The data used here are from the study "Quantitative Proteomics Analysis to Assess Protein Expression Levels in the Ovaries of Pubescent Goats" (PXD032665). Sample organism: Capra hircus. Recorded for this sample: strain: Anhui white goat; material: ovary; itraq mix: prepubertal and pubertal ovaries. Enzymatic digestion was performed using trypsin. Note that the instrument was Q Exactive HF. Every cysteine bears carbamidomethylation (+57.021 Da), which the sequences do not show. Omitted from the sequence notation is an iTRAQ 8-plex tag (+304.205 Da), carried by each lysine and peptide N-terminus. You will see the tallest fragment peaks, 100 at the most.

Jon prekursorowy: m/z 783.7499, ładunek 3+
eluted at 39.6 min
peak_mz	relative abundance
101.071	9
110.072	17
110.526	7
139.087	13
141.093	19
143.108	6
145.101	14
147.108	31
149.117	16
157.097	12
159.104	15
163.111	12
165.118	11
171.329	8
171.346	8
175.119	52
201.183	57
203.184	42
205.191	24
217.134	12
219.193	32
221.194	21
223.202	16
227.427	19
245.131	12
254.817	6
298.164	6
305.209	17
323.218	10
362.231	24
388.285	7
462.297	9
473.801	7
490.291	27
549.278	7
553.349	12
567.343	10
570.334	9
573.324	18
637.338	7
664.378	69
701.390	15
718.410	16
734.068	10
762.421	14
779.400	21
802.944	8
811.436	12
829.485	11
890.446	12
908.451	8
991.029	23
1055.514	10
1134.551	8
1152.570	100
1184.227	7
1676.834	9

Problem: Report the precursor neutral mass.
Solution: 2348.228 Da, i.e. (m/z − 1.00728) × 3.

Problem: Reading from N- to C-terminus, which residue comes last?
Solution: Arginine, i.e. R.

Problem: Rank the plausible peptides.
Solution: GQM(ox)QKPFEDASFALR
Assignment confidence: 0.99

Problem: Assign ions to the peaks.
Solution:
101.07: immonium Q
175.12: y1
362.23: b1
462.30: a2
490.29: b2
637.34: b3
664.38: y6
701.39: b4-64
762.42: p-64^3
779.40: y7
890.45: y8-18
908.45: y8
1055.51: y9
1134.55: y10-18
1152.57: y10